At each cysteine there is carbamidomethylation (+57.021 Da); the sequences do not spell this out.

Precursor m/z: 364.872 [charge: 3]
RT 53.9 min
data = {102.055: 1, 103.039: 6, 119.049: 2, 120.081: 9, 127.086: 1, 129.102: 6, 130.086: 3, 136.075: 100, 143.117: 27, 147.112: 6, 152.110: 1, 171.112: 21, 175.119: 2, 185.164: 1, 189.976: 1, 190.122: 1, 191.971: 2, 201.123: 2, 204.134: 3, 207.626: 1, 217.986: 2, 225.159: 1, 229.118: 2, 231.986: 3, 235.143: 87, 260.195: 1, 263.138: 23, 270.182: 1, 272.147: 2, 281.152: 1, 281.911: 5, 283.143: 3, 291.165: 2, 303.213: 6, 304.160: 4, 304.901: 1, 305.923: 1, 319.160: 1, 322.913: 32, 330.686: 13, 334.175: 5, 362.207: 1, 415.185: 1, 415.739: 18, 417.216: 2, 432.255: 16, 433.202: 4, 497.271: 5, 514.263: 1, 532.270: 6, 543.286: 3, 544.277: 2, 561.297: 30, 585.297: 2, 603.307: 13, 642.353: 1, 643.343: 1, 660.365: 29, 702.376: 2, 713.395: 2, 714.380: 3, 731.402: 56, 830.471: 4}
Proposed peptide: VYVAVEERK
Posterior probability: 99%
Modified residues: none
Calculated mass: 1091.5975 Da
From protein: Polymeric immunoglobulin receptor (PIGR, P01833)
Measured neutral mass: 1091.594 Da
Residues the ladder does not order: none
Peak labels: immonium Y at 136.075 | a2 at 235.143 | y6 at 731.402 | y4 at 561.297 | y5 at 660.365 | internal VA-CO at 143.117 | b2 at 263.138 | internal VA at 171.112 | y7(2+) at 415.739 | y3 at 432.255 | y5(2+) at 330.686 | y2 at 303.213 | y1 at 147.112 | y1-H2O at 129.102 | y8(2+) at 497.271 | internal YVA at 334.175 | y7 at 830.471 | y4-H2O at 543.286 | y1-NH3 at 130.086 | y6-NH3 at 714.380 | y6-H2O at 713.395 | y4-H2O(2+) at 272.147 | internal VE-CO at 201.123 | internal VE at 229.118 | b3 at 362.207 | y3-H2O(2+) at 207.626 | b6-H2O at 643.343 | y4(2+) at 281.152 | y5-H2O at 642.353 | y2(2+) at 152.110 | internal VEER at 514.263 | immonium E at 102.055 | internal VAV at 270.182

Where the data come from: The biological material was derived from Homo sapiens. Recorded for this sample: material: colorectal tissue, microdissected cells (FFPE); clinical group: normal mucosa. Frag. method: HCD.